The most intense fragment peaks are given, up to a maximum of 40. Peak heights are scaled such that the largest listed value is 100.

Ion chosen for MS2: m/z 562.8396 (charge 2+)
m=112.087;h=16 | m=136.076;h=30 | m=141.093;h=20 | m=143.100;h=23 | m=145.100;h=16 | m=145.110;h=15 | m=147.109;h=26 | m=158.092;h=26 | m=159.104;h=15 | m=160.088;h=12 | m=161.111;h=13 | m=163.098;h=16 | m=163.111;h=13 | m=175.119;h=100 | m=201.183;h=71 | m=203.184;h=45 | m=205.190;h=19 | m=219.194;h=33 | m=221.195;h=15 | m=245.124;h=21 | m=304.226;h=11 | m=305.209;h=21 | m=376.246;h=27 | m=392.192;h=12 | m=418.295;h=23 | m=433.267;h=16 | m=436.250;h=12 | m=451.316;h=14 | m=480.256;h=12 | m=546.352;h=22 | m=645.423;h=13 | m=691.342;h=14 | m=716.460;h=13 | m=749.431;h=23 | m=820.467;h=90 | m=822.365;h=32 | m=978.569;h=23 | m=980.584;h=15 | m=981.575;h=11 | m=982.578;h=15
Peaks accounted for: 112.087 is R-NH3 immonium, 158.092 is y1-NH3, 175.119 is y1, 245.124 is y2-NH3, 376.246 is b1, 392.192 is y3-NH3, 433.267 is b2, 480.256 is y4, 546.352 is b3, 645.423 is b4, 716.460 is b5, 749.431 is y7
Rank 1: [iTRAQ8plex]-AGLVAFSR [confident, 99%]
Chemical formula: C44[13C]7H85N14[15N]O13 | Theoretical neutral mass: 1123.6656 Da | Precursor mass error: -0.9 ppm | Share of listed intensity explained: 31% | Backbone bonds with an ion: 6 of 7 | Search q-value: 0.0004 | Protein match: Short-chain dehydrogenase/reductase (MAE_36040, B0JNJ6) | Protein positions: 161-168 | Order not shown by the fragments: F6-S7

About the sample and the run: Species sampled: Microcystis aeruginosa. Sample conditions: strain: FACHB-905; material: cells; medium: BG-11 with varied phosphorus; time: 7 days; mixed conditions: phosphorus 5.4 mg/L (2 replicates), 0.054 mg/L (3 replicates), 0 mg/L (3 replicates); fraction: SCX fraction 5. Proteolysis was carried out with trypsin. The spectra come from Q Exactive HF, and fragmentation was by HCD.